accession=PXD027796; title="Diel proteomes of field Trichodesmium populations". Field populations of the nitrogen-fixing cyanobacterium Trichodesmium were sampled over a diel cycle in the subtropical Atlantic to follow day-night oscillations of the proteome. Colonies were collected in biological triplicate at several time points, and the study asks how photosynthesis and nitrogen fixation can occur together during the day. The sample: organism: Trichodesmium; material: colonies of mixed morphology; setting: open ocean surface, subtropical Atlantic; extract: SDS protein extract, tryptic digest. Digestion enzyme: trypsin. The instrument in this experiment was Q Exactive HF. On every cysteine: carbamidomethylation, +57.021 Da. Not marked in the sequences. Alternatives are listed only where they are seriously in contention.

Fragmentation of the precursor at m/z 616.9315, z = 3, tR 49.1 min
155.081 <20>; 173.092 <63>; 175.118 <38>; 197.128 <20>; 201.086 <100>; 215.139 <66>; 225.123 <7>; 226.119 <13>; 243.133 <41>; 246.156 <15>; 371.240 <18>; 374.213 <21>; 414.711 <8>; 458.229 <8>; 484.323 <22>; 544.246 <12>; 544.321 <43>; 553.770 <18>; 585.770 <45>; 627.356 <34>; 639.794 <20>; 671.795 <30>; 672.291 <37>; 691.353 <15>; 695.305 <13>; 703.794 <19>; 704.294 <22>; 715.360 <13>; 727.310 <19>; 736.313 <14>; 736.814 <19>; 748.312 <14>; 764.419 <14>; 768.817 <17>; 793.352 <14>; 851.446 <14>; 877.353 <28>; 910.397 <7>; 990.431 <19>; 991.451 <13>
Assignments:
- 175.118: y1
- 246.156: y2
- 374.213: y3
- 544.321: y5
- 691.353: y6
- 414.711: y7^2
- 458.229: y8^2
- 544.246: y10^2
- 703.794: y13^2
- 201.086: b2
- 627.356: y6-CH4SO
- 764.419: y7-CH4SO
- 851.446: y8-CH4SO
- 671.795: y13-CH4SO^2
- 173.092: a2
- 672.291: y13-CH4SO^2 iso1
- 704.294: y13^2 iso1
Best match: AEIEGDM[+15.9949]GDSHM[+15.9949]GLQAR - 99%
Modifications: oxidation on M7 and oxidation on M12; Theoretical neutral mass: 1847.7778 Da; Precursor error: -2.8 ppm; Backbone bonds with an ion: 10 of 16; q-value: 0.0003; Precursor neutral mass: 1847.773 Da